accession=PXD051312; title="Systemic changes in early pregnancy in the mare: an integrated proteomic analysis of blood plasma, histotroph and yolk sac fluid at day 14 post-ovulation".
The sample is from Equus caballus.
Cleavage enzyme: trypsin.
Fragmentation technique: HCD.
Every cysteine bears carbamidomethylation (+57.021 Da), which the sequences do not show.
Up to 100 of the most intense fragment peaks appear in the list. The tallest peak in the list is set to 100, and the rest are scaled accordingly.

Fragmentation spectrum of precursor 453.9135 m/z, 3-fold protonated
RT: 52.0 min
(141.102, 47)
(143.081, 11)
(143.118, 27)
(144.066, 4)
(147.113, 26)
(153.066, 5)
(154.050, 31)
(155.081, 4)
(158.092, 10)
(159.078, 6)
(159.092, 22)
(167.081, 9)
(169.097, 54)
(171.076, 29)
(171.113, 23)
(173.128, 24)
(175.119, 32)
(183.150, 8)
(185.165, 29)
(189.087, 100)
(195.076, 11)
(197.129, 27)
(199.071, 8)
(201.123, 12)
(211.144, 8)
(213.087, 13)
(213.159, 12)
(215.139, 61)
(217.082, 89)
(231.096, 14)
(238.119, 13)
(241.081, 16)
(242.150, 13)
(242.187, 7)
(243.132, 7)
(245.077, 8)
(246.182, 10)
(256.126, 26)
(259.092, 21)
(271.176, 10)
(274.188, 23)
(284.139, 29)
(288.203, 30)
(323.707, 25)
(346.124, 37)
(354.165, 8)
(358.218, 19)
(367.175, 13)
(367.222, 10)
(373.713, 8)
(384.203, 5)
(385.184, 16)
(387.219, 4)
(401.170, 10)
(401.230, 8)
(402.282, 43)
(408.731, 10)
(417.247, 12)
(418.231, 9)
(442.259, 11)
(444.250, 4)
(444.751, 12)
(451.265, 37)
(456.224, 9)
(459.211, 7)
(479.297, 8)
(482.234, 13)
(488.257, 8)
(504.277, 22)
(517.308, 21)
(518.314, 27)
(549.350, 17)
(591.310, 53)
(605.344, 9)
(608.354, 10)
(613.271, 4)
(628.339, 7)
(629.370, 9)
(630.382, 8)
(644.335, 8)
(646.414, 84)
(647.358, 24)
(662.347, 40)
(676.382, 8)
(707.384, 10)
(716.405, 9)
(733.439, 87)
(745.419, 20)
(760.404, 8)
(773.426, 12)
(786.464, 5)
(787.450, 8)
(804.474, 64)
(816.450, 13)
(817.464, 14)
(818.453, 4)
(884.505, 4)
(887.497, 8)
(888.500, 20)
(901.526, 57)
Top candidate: SEEIPASPFRVK
Est. probability: 0.99
Molecular formula: C61H98N16O19; Calculated mass: 1358.7194 Da; Explained intensity: 34%; Bonds covered: 10 of 11; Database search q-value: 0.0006; Source protein: Filamin B (FLNB, A0A5F5PVA4); Organism: Equus caballus; Precursor neutral mass: 1358.719 Da; Order not fixed by the main ion series: S1-E2
Peak identities:
y1	147.113
y2	246.182
y3	402.282
y4	549.350
y5(2+)	323.707
y6	733.439
y6(2+)	367.222
y7	804.474
y8	901.526
y8(2+)	451.265
b2	217.082
b3	346.124
b4	459.211
y6-NH3	716.405
y6-H2O(2+)	358.218
y7-H2O	786.464
y7-NH3	787.450
y8-NH3	884.505
y8-H2O(2+)	442.259
y11-NH3(2+)	628.339
b2-H2O	199.071
a2	189.087
internal PFR	401.230